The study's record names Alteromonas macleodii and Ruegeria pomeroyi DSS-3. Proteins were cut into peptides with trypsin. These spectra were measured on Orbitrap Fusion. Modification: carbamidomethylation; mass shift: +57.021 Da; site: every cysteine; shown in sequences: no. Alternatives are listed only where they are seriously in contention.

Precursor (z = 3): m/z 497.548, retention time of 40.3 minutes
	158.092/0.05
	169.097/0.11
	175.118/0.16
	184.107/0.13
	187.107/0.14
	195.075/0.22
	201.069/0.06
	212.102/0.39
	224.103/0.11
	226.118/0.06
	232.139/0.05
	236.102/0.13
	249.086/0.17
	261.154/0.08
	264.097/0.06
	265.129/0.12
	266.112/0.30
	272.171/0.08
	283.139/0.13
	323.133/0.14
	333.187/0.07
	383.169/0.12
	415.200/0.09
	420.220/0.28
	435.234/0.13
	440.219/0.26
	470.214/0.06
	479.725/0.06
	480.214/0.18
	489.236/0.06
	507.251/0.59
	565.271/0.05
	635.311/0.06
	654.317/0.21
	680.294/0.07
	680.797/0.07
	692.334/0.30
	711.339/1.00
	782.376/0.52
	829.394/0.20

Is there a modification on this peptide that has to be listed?
Modifications to report: none.

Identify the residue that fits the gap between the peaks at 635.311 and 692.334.
The interval measures 57.023 and matches glycine (G), residue mass 57.021.

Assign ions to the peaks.
y1 +R 175.12
y3 +PY 435.23
y5 +AE 635.31
y6 +G 692.33
y7 +H 829.39
y7++ 415.20
y10++ +TAQ 565.27
y12++ +DD 680.29
y1-NH3 158.09
y12++ 13C 680.80

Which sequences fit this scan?
* MDDTAQHGAEPYR [almost certain]

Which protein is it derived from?
Transcriptional regulator, MarR family (SPO0821, Q5LV81, Ruegeria pomeroyi), residues 1 to 13.

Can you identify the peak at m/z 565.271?
The peak at m/z 565.271 is the ion y10++, which here means the last 10 residues (TAQHGAEPYR), charge 2+.

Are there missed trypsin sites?
Zero.